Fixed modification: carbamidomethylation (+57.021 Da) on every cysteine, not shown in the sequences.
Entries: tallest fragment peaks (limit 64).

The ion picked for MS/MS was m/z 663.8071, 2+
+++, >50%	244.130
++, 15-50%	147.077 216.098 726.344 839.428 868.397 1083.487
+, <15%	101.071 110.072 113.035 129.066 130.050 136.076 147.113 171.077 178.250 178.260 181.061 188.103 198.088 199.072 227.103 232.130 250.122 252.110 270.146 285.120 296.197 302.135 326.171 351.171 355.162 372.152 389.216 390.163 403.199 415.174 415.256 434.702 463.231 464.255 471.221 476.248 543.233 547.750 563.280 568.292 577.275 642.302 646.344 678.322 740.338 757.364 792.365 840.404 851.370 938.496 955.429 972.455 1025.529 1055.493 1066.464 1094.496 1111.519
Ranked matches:
1. TNPEVHNYQPQ: 99%
Theoretical neutral mass: 1325.6000 Da
Precursor mass error: -0.3 ppm
Share of listed intensity explained: 64%
Bonds covered: 6 of 10
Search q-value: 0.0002
Source protein: Band 4.1-like protein 4B (EPB41L4B, Q9H329)
Peptide ends: one end was not made by the enzyme
Stretches of unproven order: T1-N2, P3-H6
Fragment annotation: 244.130 -> y2, 868.397 -> y7-NH3, 147.077 -> y1, 1083.487 -> b9, 216.098 -> b2, 227.103 -> y2-NH3, 543.233 -> int. HNYQ, 955.429 -> b8, 1111.519 -> y9, 101.071 -> immonium Q, 740.338 -> int. PEVHNY, 129.066 -> y1-H2O, 1066.464 -> b9-NH3, 792.365 -> b7, 577.275 -> int. PEVHN, 199.072 -> b2-NH3, 110.072 -> immonium H, 252.110 -> int. HN, 678.322 -> b6, 1094.496 -> y9-NH3, 326.171 -> int. PEV, 463.231 -> int. PEVH, 198.088 -> b2-H2O, 1055.493 -> a9, 434.702 -> y7-NH3 2+, 355.162 -> y3-NH3, 547.750 -> y9-NH3 2+, 136.076 -> immonium Y, 188.103 -> a2, 130.050 -> y1-NH3, 415.174 -> int. HNY

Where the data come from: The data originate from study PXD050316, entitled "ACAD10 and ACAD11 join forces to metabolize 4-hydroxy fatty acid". The biological material was derived from Homo sapiens. Experimental condition: material: cell lysate affinity pull-down; extract: anti-HA pull-down. The peptides result from digestion with trypsin. Mass spectrometer Orbitrap Fusion Lumos, fragmentation HCD.